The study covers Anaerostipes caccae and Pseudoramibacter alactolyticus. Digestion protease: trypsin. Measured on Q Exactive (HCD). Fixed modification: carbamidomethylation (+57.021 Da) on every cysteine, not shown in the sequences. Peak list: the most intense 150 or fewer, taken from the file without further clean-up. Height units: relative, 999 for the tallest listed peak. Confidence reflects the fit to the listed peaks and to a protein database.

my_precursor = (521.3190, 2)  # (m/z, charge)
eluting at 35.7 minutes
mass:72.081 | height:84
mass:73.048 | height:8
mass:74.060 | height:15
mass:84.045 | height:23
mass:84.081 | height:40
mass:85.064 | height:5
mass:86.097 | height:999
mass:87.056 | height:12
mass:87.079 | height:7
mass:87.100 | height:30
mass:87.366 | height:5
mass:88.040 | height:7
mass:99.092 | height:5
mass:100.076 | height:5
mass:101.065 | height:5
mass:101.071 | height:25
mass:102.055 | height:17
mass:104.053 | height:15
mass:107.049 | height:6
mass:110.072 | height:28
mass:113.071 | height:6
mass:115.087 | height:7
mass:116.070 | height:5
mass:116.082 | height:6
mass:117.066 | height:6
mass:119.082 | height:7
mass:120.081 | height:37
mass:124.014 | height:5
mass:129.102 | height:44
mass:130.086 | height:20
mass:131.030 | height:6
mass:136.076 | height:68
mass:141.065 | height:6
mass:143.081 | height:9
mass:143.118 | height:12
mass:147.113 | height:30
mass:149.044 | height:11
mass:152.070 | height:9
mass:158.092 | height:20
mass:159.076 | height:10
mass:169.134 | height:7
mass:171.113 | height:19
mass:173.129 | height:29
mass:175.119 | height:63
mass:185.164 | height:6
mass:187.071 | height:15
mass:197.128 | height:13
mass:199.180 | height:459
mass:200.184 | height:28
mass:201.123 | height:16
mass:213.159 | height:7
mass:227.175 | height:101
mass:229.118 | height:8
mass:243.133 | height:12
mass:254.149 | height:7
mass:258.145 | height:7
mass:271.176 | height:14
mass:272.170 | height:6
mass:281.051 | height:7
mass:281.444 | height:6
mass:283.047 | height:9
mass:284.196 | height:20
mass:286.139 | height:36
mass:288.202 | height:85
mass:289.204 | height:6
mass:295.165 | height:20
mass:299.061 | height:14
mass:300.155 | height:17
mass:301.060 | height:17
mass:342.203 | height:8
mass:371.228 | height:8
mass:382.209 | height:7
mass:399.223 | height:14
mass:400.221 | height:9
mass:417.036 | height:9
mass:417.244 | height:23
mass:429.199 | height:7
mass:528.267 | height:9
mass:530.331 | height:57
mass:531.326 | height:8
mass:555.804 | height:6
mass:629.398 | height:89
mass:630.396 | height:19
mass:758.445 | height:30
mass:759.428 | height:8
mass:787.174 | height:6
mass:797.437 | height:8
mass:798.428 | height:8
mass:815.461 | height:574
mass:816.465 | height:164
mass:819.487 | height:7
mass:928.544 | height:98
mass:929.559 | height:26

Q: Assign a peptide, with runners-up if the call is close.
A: {"IIGEVIELR": "secure, 99%"}

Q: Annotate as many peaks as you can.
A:
m/z 72.081: imm. V
m/z 84.045: imm. E-18
m/z 86.097: imm. L/I
m/z 87.100: imm. L/I iso1
m/z 102.055: imm. E
m/z 143.118: internal IG-28
m/z 158.092: y(1)-17
m/z 159.076: internal GE-28
m/z 171.113: internal IG
m/z 175.119: y(1)
m/z 185.164: internal VI-28
m/z 187.071: internal GE
m/z 199.180: a(2)
m/z 200.184: a(2) iso1
m/z 201.123: internal EV-28
m/z 213.159: internal VI
m/z 227.175: b(2)
m/z 229.118: internal EV
m/z 243.133: internal IE
m/z 271.176: y(2)-17
m/z 284.196: b(3)
m/z 286.139: internal GEV
m/z 288.202: y(2)
m/z 289.204: y(2) iso1
m/z 300.155: internal IGE
m/z 342.203: internal EVI
m/z 399.223: internal IGEV
m/z 400.221: y(3)-17
m/z 417.244: y(3)
m/z 530.331: y(4)
m/z 629.398: y(5)
m/z 630.396: y(5) iso1
m/z 758.445: y(6)
m/z 798.428: y(7)-17
m/z 815.461: y(7)
m/z 816.465: y(7) iso1
m/z 928.544: y(8)

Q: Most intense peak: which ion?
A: Peak at m/z 86.097, assigned imm. L/I: the immonium ion of leucine or isoleucine.

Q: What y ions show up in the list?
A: y1, y2, y3, y4, y5, y6, y7 and y8.

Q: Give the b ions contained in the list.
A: b2 and b3.